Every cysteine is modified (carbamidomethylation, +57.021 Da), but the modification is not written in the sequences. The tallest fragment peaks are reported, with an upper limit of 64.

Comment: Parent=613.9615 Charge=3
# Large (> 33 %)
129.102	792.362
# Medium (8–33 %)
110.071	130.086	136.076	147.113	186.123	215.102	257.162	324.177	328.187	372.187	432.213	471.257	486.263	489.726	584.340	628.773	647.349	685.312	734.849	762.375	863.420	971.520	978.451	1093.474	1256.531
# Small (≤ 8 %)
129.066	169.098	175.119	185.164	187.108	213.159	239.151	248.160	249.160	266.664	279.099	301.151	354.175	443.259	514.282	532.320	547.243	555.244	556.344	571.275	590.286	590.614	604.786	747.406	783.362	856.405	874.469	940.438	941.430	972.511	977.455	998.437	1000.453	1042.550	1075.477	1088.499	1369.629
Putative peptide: AGKDVLYDDTDDRAGTK
Conf.: confident
Competing matches: none
Modified residues: none | Elemental formula: C76H122N22O31 | Monoisotopic mass: 1838.8646 Da | Bond coverage: 14 of 16 | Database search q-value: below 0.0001 | Precursor neutral mass: 1838.863 Da | Stretches of unproven order: R13-G15
Assignments:
b2 129.066
y1-H2O 129.102
y1-NH3 130.086
Y immonium 136.076
y1 147.113
int VL-CO 185.164
int GK 186.123
int DV-CO 187.108
int VL 213.159
int DV 215.102
b3-H2O 239.151
y2 248.160
b3 257.162
y5(2+) 266.664
int YD 279.099
int GKD 301.151
y6(2+) 324.177
int DVL 328.187
b4-H2O 354.175
b4 372.187
y8(2+) 432.213
a5 443.259
b5 471.257
y9(2+) 489.726
y5 532.320
y10(2+) 547.243
a6 556.344
y15(3+) 571.275
b6 584.340
y16(3+) 590.286
y11(2+) 628.773
y6 647.349
y12(2+) 685.312
y13(2+) 734.849
b7 747.406
y7 762.375
y14-H2O(2+) 783.362
y14(2+) 792.362
y15(2+) 856.405
y8 863.420
b9 977.455
y9 978.451
y10-H2O 1075.477
y10 1093.474
y11 1256.531
y12 1369.629

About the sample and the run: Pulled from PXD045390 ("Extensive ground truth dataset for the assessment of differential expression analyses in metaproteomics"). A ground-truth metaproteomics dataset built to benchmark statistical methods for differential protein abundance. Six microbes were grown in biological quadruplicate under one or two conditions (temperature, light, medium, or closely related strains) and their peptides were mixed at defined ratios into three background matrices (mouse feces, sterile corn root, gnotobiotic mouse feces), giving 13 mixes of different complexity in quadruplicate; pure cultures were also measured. The enzyme used for digestion was trypsin. Mass spectrometer Orbitrap Exploris 480, fragmentation HCD.